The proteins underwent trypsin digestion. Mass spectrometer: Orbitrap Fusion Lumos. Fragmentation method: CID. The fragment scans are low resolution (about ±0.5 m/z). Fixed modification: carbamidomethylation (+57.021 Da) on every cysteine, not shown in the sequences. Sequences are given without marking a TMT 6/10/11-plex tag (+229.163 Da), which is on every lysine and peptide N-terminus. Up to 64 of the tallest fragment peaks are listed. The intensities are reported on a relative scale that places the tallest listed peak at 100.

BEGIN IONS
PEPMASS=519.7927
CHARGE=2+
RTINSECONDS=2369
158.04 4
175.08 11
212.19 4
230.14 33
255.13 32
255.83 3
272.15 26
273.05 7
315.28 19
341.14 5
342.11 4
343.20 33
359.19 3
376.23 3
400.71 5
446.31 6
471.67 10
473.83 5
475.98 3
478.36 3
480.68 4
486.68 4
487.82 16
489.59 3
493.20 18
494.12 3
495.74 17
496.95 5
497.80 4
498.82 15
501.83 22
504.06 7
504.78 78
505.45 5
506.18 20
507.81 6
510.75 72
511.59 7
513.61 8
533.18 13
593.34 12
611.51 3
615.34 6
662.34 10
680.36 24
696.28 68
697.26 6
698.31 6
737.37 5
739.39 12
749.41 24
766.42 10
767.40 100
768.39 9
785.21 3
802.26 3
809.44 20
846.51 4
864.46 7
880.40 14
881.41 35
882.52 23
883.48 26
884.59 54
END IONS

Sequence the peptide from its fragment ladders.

The precursor sits at m/z 519.7927 with charge 2+, so the neutral mass is 1037.571 Da.

y-ion ladder, read starting at the C-terminus, from H2O plus a proton (19.018):
y1 175.08: +156.06 = R
y2 272.15: +97.07 = P
y3 359.19: +87.04 = S
y4 446.31: +87.12 = S
y5 533.18: +86.87 = S
y6 696.28: +163.10 = Y
Last y ion to whole peptide (MH+): 342.30 = L/I with the terminal +229.16

The b series goes from the N-terminus, and its starting value is a proton (1.007):
b1 343.20: +342.19 = L/I with the terminal +229.16
b2 506.18: +162.98 = Y
b3 593.34: +87.16 = S
b4 680.36: +87.02 = S
b5 767.40: +87.04 = S
b6 864.46: +97.06 = P
Remainder from the last b ion to MH+ minus water: 156.11 = R

LYSSSPR, calculated mass 1037.571 Da, is the peptide that was matched. The steps do not tell L from I, so the letters chosen there are not shown by the ladders.

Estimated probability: 0.99
Labelled peaks: 767.40 = b5; 510.75 = prec-H2O++; 696.28 = y6; 343.20 = b1; 255.13 = y2-NH3; 272.15 = y2; 749.41 = b5-H2O; 680.36 = b4; 506.18 = b2; 315.28 = a1; 533.18 = y5; 593.34 = b3; 739.39 = a5; 175.08 = y1; 662.34 = b4-H2O; 768.39 = b5 iso1; 864.46 = b6; 697.26 = y6 iso1; 446.31 = y4; 341.14 = y3-H2O; 158.04 = y1-NH3; 846.51 = b6-H2O; 359.19 = y3; 478.36 = a2